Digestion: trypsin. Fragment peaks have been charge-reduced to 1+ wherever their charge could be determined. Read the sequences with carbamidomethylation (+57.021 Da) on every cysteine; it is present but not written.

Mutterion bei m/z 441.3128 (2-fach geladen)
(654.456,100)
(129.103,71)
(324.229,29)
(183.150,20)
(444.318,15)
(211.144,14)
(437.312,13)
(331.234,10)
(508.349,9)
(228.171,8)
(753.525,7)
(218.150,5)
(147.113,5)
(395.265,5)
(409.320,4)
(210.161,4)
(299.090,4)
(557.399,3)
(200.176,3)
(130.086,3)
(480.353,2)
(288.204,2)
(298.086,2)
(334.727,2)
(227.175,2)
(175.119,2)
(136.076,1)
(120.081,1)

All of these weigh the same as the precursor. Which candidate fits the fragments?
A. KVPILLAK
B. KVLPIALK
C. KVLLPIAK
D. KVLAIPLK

Option: A; peptide: KVPILLAK. Matched fragment ions of the b and y series: 8 for A, 6 for B, 6 for C and 4 for D.

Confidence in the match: 0.99
Peak assignments:
654.46 → y6
129.10 → y1-H2O
324.23 → b6-NH3++
444.32 → y4
211.14 → b2-NH3
437.31 → int(PILL)
331.23 → y3
508.35 → int(PILLA)
228.17 → b2
753.53 → y7
218.15 → y2
147.11 → y1
210.16 → b2-H2O
557.40 → y5
200.18 → a2
130.09 → y1-NH3
227.18 → int(IL)